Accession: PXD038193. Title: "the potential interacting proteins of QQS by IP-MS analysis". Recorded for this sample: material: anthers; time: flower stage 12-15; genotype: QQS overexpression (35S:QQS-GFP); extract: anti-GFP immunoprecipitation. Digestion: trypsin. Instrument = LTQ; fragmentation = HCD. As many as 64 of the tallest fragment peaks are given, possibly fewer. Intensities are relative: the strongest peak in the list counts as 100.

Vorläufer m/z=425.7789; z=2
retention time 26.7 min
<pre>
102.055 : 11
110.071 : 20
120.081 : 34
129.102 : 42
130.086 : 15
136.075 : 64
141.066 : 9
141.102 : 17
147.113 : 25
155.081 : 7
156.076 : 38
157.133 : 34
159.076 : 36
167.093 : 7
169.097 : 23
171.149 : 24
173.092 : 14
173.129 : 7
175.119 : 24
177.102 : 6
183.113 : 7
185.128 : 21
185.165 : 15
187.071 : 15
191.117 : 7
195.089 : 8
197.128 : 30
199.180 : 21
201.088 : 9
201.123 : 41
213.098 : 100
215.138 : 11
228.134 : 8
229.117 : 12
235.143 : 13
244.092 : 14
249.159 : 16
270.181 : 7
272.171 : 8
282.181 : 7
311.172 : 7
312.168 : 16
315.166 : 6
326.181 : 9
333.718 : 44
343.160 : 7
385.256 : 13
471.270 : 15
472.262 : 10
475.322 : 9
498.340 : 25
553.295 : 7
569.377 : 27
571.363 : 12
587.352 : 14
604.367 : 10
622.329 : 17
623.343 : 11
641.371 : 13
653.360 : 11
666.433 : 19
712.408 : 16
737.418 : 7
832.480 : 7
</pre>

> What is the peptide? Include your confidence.
IAPAILPR
Reliability: 99%

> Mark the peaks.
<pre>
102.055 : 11 [?]
110.071 : 20 [?]
120.081 : 34 [?]
129.102 : 42 [?]
130.086 : 15 [?]
136.075 : 64 [?]
141.066 : 9 [?]
141.102 : 17 [?]
147.113 : 25 [?]
155.081 : 7 [?]
156.076 : 38 [?]
157.133 : 34 [a2]
159.076 : 36 [?]
167.093 : 7 [?]
169.097 : 23 [?]
171.149 : 24 [?]
173.092 : 14 [?]
173.129 : 7 [?]
175.119 : 24 [y1]
177.102 : 6 [?]
183.113 : 7 [?]
185.128 : 21 [b2]
185.165 : 15 [?]
187.071 : 15 [?]
191.117 : 7 [?]
195.089 : 8 [?]
197.128 : 30 [?]
199.180 : 21 [?]
201.088 : 9 [?]
201.123 : 41 [?]
213.098 : 100 [?]
215.138 : 11 [?]
228.134 : 8 [?]
229.117 : 12 [?]
235.143 : 13 [?]
244.092 : 14 [?]
249.159 : 16 [?]
270.181 : 7 [?]
272.171 : 8 [y2]
282.181 : 7 [b3]
311.172 : 7 [?]
312.168 : 16 [?]
315.166 : 6 [?]
326.181 : 9 [?]
333.718 : 44 [y6^2]
343.160 : 7 [?]
385.256 : 13 [y3]
471.270 : 15 [?]
472.262 : 10 [?]
475.322 : 9 [?]
498.340 : 25 [y4]
553.295 : 7 [?]
569.377 : 27 [y5]
571.363 : 12 [?]
587.352 : 14 [?]
604.367 : 10 [?]
622.329 : 17 [?]
623.343 : 11 [?]
641.371 : 13 [?]
653.360 : 11 [?]
666.433 : 19 [y6]
712.408 : 16 [?]
737.418 : 7 [?]
832.480 : 7 [?]
</pre>

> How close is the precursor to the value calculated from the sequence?
Error in ppm: -0.4 (calculated m/z 425.7791).

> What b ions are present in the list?
b2 and b3.